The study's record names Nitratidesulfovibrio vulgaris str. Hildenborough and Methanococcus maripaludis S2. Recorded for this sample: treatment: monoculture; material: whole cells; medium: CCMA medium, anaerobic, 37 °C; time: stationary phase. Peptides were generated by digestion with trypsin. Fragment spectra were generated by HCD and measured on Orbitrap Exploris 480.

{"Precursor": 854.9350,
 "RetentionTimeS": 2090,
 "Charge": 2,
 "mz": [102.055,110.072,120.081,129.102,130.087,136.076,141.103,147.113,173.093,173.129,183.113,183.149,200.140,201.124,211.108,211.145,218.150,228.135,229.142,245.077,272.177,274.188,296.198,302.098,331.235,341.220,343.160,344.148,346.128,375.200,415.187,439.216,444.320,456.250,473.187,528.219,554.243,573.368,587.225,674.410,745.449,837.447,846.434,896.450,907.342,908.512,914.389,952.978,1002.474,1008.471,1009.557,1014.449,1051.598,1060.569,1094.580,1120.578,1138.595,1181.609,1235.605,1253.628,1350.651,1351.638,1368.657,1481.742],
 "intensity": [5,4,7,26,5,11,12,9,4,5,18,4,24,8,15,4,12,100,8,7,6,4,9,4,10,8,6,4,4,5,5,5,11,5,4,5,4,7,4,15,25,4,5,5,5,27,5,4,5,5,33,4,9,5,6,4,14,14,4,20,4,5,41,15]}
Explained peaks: 147.113 -> y1 +K, 218.150 -> y2 +A, 331.235 -> y3 +L, 444.320 -> y4 +L, 573.368 -> y5 +E, 674.410 -> y6 +T, 745.449 -> y7 +A, 908.512 -> y8 +Y, 1009.557 -> y9 +T, 1138.595 -> y10 +E, 1253.628 -> y11 +D, 1368.657 -> y12 +D, 1481.742 -> y13 +I, 228.135 -> b2 +LN, 341.220 -> b3 +I, 456.250 -> b4 +D, 129.102 -> y1-H2O, 130.087 -> y1-NH3, 201.124 -> y2-NH3, 1350.651 -> y12-H2O, 1351.638 -> y12-NH3, 211.108 -> b2-NH3, 439.216 -> b4-NH3, 554.243 -> b5-NH3, 200.140 -> a2, 173.093 -> internal AT, 245.077 -> internal DE, 343.160 -> internal NID, 344.148 -> internal IDD, 346.128 -> internal DET, 473.187 -> internal IDDE, 102.055 -> immonium E, 136.076 -> immonium Y
Peptide call: LNIDDETYATELLAK, secure
PTMs: none; Molecular formula: C75H121N17O28; Precursor error: -0.7 ppm; Source protein: Methanogenesis marker protein 17 (MMP0656, Q6LZH2); Location: 83-97; Species: Methanococcus maripaludis; Residues whose order the peaks leave open: L1-N2